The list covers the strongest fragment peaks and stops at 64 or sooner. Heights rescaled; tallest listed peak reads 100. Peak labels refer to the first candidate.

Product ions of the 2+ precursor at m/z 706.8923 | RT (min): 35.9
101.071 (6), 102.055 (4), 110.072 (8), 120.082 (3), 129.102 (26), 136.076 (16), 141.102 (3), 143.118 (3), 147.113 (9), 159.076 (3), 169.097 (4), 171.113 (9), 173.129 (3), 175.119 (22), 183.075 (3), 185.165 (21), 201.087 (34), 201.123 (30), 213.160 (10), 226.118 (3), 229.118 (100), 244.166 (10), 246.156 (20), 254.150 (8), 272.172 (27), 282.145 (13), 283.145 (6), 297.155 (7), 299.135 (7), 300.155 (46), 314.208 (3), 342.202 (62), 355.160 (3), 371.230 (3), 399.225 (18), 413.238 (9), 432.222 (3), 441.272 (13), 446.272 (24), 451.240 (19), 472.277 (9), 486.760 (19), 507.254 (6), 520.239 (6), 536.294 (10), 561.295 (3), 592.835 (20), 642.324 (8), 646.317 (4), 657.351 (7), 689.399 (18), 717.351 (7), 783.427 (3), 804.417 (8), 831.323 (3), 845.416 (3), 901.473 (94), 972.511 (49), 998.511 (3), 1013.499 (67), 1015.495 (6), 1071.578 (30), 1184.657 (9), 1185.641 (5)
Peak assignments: y1 175.119, y4 446.272, y5 561.295, y6 689.399, y7 804.417, y8 901.473, y8²⁺ 451.240, y9 972.511, y9²⁺ 486.760, y10 1071.578, y10²⁺ 536.294, y11 1184.657, y11²⁺ 592.835, y12²⁺ 657.351, b2 229.118, b3 342.202, b4 441.272, a2 201.123, a3 314.208, internal AP-CO 141.102, internal VA-CO 143.118, internal GT 159.076, internal AP 169.097, internal VA 171.113, internal IV-CO 185.165, internal IV 213.160, internal EIVA 413.238, Imm-E 102.055
Sequence: VEIVAPDKDGTLR
Confidence: 0.99
Mods: none
Formula: C61H105N17O21
Bond coverage: 10 of 12
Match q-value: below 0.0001
Protein match: DUF2378 family protein (MXAN_0658, Q1DEJ7)
Residues: 171-183
Organism: Myxococcus xanthus
Measured neutral mass: 1411.770 Da
Residues whose order the peaks leave open: G10-L12

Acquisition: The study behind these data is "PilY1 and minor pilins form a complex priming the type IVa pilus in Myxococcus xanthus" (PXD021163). The sample analysed here came from Myxococcus xanthus DK 1622. The sample: strain: DK1622 derivative. The sample was digested using trypsin. Data acquired on Q Exactive.